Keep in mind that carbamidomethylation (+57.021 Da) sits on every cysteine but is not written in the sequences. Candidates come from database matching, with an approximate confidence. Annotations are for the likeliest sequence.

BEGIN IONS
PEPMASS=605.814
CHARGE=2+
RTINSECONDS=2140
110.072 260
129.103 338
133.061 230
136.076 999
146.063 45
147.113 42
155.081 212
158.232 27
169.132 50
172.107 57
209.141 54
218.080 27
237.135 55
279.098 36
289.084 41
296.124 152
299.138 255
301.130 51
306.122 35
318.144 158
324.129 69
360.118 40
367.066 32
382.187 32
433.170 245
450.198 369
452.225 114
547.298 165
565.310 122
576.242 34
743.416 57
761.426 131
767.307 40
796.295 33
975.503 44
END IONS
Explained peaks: 133.061 y1 +N | 296.124 y2 +Y | 450.198 y4 +PG | 324.129 b3 +EGH | 452.225 b4 +K | 565.310 b5 +L | 761.426 b7 +PV | 279.098 y2-NH3 | 433.170 y4-NH3 | 306.122 b3-H2O | 547.298 b5-H2O | 743.416 b7-H2O | 155.081 PG internal | 318.144 PGY internal | 110.072 Imm-H | 136.076 Imm-Y
Candidate: EGHKLPVPGYN
Match confidence: high, 99%
Close rivals: none
Molecular formula: C55H83N15O16
Bonds covered: 6 of 10
Species: Homo sapiens
Precursor neutral mass: 1209.613 Da
Stretches of unproven order: E1-H3, P6-V7, P8-G9

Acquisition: Sample species: Homo sapiens. Sample details: run type: fraction series; material: kidney cortex biopsy, pooled; fraction: gel slice 20. Proteins were proteolysed with trypsin. Instrument = Q Exactive HF.